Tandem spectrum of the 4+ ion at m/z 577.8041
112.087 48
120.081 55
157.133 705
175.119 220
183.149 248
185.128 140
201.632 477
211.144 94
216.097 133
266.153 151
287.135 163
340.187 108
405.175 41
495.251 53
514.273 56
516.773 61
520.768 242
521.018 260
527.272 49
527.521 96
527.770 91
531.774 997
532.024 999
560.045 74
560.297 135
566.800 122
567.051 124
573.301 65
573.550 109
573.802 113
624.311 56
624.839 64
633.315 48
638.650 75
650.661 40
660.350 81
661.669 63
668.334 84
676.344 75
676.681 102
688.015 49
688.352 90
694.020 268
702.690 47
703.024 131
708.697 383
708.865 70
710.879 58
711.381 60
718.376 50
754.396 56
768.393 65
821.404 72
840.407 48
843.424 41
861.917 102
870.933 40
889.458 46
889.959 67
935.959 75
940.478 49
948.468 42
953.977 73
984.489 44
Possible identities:
1. ALPLEVITNAFQISLEEARR plus a calcium ion in place of two protons (+37.947 Da), site not determined [speculative, 20%]
2. ALPLEVLTNAFQISLEEARR + a calcium ion in place of two protons (+37.947 Da) (site open) [speculative, 20%]
3. another sequence or form [tentative, 60%]
Measured neutral mass: 2307.187 Da
Annotated peaks (first sequence):
112.087 48 [imm(R-NH3)]
120.081 55 [imm(F)]
157.133 705 [a2]
175.119 220 [y1]
183.149 248 [?]
185.128 140 [b2]
201.632 477 [y3 2+]
211.144 94 [?]
216.097 133 [?]
266.153 151 [y4 2+]
287.135 163 [internal TNA]
340.187 108 [?]
405.175 41 [?]
495.251 53 [?]
514.273 56 [y4-NH3]
516.773 61 [?]
520.768 242 [?]
521.018 260 [?]
527.272 49 [?]
527.521 96 [?]
527.770 91 [?]
531.774 997 [y18 4+]
532.024 999 [y18 4+ isotope]
560.045 74 [y19 4+]
560.297 135 [y19 4+ isotope]
566.800 122 [?]
567.051 124 [?]
573.301 65 [p-H2O 4+]
573.550 109 [p-NH3 4+]
573.802 113 [p-NH3 4+ isotope]
624.311 56 [?]
624.839 64 [y10 2+]
633.315 48 [?]
638.650 75 [y16 3+]
650.661 40 [?]
660.350 81 [?]
661.669 63 [?]
668.334 84 [?]
676.344 75 [y17 3+]
676.681 102 [y17 3+ isotope]
688.015 49 [?]
688.352 90 [?]
694.020 268 [?]
702.690 47 [?]
703.024 131 [?]
708.697 383 [y18 3+]
708.865 70 [y12-NH3 2+]
710.879 58 [?]
711.381 60 [?]
718.376 50 [?]
754.396 56 [?]
768.393 65 [?]
821.404 72 [?]
840.407 48 [?]
843.424 41 [y7-NH3]
861.917 102 [?]
870.933 40 [?]
889.458 46 [?]
889.959 67 [?]
935.959 75 [?]
940.478 49 [?]
948.468 42 [y16-H2O 2+]
953.977 73 [?]
984.489 44 [?]

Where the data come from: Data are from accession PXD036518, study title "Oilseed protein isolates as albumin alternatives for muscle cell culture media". Alkaline extraction (pH 12.5), acid precipitation (pH 4.5), resolubilization at pH 7.2, 3 kDa ultrafiltration; DTT/IAA, S-trap trypsin digestion; nanoLC C18 100-min gradient, Orbitrap Exploris 480 DDA. Recorded for this sample: organism: Brassica napus; material: rapeseed protein isolate; extract: alkaline extraction, acid precipitation, soluble at pH 7.2, ultrafiltration 3 kDa. Proteins were subjected to digestion with trypsin. The instrument in this experiment was Orbitrap Exploris 480; ions were fragmented by HCD.